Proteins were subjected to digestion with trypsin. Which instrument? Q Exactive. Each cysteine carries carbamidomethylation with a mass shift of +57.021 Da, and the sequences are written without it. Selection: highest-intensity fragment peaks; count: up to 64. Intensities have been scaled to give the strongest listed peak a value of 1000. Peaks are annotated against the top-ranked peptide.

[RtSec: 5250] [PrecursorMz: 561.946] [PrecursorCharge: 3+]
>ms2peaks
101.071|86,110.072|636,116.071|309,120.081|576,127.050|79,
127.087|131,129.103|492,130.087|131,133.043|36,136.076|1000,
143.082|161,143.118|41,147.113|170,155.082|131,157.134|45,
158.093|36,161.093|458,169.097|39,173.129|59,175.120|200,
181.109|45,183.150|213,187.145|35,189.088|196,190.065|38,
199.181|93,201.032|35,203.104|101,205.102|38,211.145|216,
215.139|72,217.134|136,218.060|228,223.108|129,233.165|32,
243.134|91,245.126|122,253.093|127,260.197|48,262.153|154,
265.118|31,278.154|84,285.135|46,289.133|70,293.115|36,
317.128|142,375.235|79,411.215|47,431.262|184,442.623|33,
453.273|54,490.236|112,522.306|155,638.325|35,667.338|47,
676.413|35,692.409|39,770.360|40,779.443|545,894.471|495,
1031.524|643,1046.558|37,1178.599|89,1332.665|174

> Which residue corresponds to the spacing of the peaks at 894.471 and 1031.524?
Observed 137.053, residue mass 137.059, matched to histidine (H).

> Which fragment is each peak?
{"y1 +R": 175.12, "y2 +S": 262.15, "y3 +I": 375.24, "y4 +F": 522.31, "y6 +GI": 692.41, "y7 +S": 779.44, "y8 +D": 894.47, "y9 +H": 1031.52, "y10 +F": 1178.60, "y11^2+ +P": 638.33, "y12 +G": 1332.67, "b2 +TS": 189.09, "y1-NH3": 158.09, "y2-NH3": 245.13, "a2": 161.09, "internal GP-CO": 127.09, "internal GP": 155.08, "internal HD": 253.09, "internal FH": 285.14, "imm(H)": 110.07, "imm(F)": 120.08, "imm(Y)": 136.08}

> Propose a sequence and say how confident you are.
TSYGPFHDSGIFISR (secure)